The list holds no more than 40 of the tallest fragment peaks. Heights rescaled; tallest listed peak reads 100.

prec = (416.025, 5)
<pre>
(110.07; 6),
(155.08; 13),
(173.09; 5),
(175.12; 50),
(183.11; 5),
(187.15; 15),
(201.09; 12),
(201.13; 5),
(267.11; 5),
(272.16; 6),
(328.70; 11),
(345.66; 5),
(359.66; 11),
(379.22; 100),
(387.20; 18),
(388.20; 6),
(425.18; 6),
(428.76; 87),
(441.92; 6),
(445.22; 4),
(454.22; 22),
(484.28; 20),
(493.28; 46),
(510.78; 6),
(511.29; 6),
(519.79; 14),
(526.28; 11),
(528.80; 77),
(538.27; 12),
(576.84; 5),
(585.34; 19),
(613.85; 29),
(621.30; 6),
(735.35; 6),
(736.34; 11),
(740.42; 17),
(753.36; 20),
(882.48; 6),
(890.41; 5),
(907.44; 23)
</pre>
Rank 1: GTHELTNPGIAEVTIRPDR (prob. 99%)
Modified residues: none
Share of listed intensity explained: 91%
Backbone bonds with an ion: 13 of 18
Protein match: Guanine nucleotide-binding protein subunit beta-like protein 1 (GNB1L, Q9BYB4)
Observed mass: 2075.089 Da
Order taken from the database: G1-E4, T6-N7, P17-D18
Assignments:
* 379.22 = y(6) 2+
* 428.76 = y(7) 2+
* 528.80 = y(9) 2+
* 175.12 = y(1)
* 493.28 = y(8) 2+
* 613.85 = y(11) 2+
* 907.44 = b(9)
* 454.22 = b(9) 2+
* 484.28 = y(8)-H2O 2+
* 753.36 = b(7)
* 585.34 = y(10) 2+
* 387.20 = y(3)
* 740.42 = y(6)-NH3
* 519.79 = y(9)-H2O 2+
* 155.08 = int PG
* 538.27 = b(5)
* 201.09 = int AE
* 526.28 = y(4)-NH3
* 328.70 = y(5) 2+
* 882.48 = y(16)-NH3 2+
* 110.07 = H immonium
* 735.35 = b(7)-H2O
* 425.18 = b(4)
* 272.16 = y(4) 2+
* 441.92 = y(12) 3+
* 621.30 = b(6)-H2O
* 890.41 = b(9)-NH3
* 173.09 = int AE-CO
* 201.13 = int VT
* 183.11 = int VT-H2O
* 267.11 = int HE
* 445.22 = b(9)-H2O 2+

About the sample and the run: The biological material was derived from Homo sapiens. Proteolytic enzyme: trypsin. Tandem mass spectra were obtained by HCD.